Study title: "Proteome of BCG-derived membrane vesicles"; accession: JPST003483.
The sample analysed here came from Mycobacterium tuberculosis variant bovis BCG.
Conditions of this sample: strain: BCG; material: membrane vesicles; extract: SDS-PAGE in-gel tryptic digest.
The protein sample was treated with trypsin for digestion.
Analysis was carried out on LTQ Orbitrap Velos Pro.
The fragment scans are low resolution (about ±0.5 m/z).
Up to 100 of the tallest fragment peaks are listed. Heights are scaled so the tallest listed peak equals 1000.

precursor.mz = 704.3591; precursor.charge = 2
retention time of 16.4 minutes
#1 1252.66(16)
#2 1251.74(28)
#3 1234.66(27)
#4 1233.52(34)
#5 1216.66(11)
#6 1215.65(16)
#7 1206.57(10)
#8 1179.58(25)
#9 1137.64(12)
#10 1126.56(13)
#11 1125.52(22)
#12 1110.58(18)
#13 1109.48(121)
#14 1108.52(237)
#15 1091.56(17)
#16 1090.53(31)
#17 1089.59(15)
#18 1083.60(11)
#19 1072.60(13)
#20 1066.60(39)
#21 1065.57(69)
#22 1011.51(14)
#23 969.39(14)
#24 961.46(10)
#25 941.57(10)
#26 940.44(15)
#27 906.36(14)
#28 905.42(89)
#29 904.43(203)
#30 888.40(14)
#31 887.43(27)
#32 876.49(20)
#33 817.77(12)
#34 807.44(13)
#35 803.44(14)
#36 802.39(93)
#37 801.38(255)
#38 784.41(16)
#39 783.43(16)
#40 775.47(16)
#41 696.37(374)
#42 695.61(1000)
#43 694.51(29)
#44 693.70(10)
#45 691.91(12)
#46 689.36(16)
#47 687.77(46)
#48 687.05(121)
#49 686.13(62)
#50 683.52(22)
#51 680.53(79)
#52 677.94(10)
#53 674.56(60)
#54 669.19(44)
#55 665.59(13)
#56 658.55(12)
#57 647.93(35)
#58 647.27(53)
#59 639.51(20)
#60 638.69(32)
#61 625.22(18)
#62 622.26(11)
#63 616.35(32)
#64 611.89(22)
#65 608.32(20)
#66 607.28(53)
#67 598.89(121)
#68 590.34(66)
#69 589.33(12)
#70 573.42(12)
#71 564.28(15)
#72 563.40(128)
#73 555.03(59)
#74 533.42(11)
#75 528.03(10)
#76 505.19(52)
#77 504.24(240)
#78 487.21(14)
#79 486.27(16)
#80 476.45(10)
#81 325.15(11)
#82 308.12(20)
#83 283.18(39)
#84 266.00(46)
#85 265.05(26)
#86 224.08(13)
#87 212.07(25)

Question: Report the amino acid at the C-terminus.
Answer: The residue is arginine (R).

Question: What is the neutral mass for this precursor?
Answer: Subtract 1.00728 from the m/z and multiply the result by 2: 1406.704 Da.

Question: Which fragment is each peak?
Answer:
mz,ion
504.24,y6
801.38,y9 +PAE
1125.52,y12 +PAR
563.40,y12^2
598.89,y13^2 +A
647.27,y14^2 +P
212.07,b2 +NP
283.18,b3 +A
607.28,b6 +PAR
904.43,b9 +PAE
1233.52,b14
616.35,y7-17
1108.52,y12-17
1179.58,y13-17
265.05,b3-18
266.00,b3-17
590.34,b6-17
887.43,b9-17
876.49,a9
695.61,p-18^2
505.19,y6 13C
608.32,b6 13C
802.39,y9 13C
888.40,b9-17 13C
905.42,b9 13C
1109.48,y12-17 13C
1126.56,y12 13C
1234.66,b14 13C

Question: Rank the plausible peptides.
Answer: NPAPARPAEGGAGSR
Chance of being right: 0.99
Alternatives: none